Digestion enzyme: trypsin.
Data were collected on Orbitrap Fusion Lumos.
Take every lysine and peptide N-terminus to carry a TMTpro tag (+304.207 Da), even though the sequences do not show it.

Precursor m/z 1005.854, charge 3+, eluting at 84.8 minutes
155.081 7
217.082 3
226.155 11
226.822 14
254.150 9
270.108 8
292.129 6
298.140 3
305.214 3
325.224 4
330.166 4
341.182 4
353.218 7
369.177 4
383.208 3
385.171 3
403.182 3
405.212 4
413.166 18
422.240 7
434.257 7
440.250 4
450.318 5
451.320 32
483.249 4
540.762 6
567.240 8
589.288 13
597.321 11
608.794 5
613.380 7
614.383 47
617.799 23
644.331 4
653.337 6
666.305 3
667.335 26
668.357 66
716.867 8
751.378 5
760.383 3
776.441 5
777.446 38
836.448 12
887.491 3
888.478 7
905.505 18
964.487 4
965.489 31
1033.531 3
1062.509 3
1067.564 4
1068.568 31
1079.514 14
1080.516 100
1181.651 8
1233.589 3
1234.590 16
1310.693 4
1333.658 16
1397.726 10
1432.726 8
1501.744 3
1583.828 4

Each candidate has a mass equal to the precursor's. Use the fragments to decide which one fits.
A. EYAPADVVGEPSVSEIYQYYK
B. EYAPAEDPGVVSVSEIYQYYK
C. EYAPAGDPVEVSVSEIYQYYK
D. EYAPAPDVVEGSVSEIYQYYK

Answer: B
Matched b and y fragment ions: 14 for A, 18 for B, 15 for C and 14 for D.

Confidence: confident, 99%
Peaks accounted for: 451.320 is y(1) | 614.383 is y(2) | 777.446 is y(3) | 905.505 is y(4) | 1068.568 is y(5) | 1181.651 is y(6) | 1310.693 is y(7) | 1397.726 is y(8) | 1583.828 is y(10) | 434.257 is b(1) | 597.321 is b(2) | 668.357 is b(3) | 836.448 is b(5) | 965.489 is b(6) | 1080.516 is b(7) | 1234.590 is b(9) | 1333.658 is b(10) | 1432.726 is b(11) | 887.491 is y(4)-H2O | 888.478 is y(4)-NH3 | 1062.509 is b(7)-H2O | 1501.744 is b(12)-H2O | 155.081 is internal-PG | 217.082 is internal-SE | 254.150 is internal-PGV | 270.108 is internal-DPG | 292.129 is internal-YQ | 298.140 is internal-PAE | 330.166 is internal-SEI | 353.218 is internal-PGVV | 369.177 is internal-APAE | 403.182 is internal-SVSE | 405.212 is internal-IYQ | 413.166 is internal-PAED | 440.250 is internal-PGVVS | 567.240 is internal-PAEDPG | 305.214 is intact tag